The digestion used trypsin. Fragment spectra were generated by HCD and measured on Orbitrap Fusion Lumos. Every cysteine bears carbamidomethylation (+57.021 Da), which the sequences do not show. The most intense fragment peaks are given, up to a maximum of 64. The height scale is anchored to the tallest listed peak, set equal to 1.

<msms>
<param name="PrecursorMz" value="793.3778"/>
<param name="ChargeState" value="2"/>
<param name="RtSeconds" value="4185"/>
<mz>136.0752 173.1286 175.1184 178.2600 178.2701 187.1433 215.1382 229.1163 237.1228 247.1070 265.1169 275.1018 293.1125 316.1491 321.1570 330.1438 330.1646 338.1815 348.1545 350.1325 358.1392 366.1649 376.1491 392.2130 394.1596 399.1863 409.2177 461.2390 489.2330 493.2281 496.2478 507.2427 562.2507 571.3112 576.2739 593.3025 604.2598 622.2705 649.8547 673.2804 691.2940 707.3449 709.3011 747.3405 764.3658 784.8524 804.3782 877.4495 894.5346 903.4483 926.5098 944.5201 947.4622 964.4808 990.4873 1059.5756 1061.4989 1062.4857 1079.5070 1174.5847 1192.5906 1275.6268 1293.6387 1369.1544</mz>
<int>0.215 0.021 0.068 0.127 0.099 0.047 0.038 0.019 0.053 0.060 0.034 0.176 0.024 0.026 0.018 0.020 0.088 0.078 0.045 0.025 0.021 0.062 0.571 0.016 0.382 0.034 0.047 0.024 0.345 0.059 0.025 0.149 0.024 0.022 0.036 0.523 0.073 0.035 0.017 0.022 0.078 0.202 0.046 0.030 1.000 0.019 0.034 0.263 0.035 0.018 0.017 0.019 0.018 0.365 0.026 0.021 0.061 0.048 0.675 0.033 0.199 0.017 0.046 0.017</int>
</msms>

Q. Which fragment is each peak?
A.
136.0752,Y immonium
175.1184,y1
187.1433,int. TL-CO
215.1382,int. TL
229.1163,int. LD
265.1169,a2
275.1018,b2-H2O
293.1125,b2
316.1491,int. LDS
321.1570,y2-NH3
330.1646,int. TLD
338.1815,y2
366.1649,a3
376.1491,b3-H2O
394.1596,b3
409.2177,y3
489.2330,b4-H2O
493.2281,int. YTLD
496.2478,y4
507.2427,b4
576.2739,y5-NH3
593.3025,y5
604.2598,b5-H2O
622.2705,b5
691.2940,b6-H2O
707.3449,y6
709.3011,b6
747.3405,y7-NH3
764.3658,y7
804.3782,b7-H2O
877.4495,y8
947.4622,y9-NH3
964.4808,y9
1061.4989,y10-H2O
1062.4857,y10-NH3
1079.5070,y10
1174.5847,y11-H2O
1192.5906,y11
1275.6268,y12-H2O
1293.6387,y12

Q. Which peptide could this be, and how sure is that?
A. (+42.01)-SYTLDSLGNPSAYR (0.99)

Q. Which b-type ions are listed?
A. b2, b3, b4, b5 and b6.

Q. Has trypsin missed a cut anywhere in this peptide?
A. Missed cleavages: none.

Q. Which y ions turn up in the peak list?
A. y1, y2, y3, y4, y5, y6, y7, y8, y9, y10, y11 and y12.